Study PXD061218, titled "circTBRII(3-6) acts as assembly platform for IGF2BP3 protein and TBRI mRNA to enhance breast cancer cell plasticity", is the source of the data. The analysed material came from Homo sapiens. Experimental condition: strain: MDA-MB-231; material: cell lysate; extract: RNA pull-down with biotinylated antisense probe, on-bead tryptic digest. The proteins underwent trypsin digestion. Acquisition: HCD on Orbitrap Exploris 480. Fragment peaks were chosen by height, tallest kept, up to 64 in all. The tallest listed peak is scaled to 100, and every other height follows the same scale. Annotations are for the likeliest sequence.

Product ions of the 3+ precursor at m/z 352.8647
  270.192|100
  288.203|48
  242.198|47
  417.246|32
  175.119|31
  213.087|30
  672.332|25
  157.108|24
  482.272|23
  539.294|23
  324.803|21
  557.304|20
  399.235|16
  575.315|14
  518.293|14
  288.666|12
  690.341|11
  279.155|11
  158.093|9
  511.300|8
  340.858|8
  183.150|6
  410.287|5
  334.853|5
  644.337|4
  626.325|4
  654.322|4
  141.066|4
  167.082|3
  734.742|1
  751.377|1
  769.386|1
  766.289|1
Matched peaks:
ion	m/z
b2	270.192
y2	288.203
a2	242.198
y3	417.246
y1	175.119
int(PN[+0.9840])	213.087
y6-H2O	672.332
y1-H2O	157.108
b4	482.272
b5	539.294
y5-H2O	557.304
y3-H2O	399.235
y5	575.315
y4	518.293
y6	690.341
y5-H2O++	279.155
y1-NH3	158.093
a5	511.300
b7-H2O	751.377
b7	769.386
Top candidate: RLPN[+0.9840]GTELR
Assignment confidence: 0.99
Mods: deamidation on N4; Molecular formula: C44H77N15O15; Monoisotopic mass: 1055.5724 Da; Precursor mass error: -0.1 ppm; Share of listed intensity explained: 86%; Bonds covered: 7 of 8; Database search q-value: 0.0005; Taxon: Homo sapiens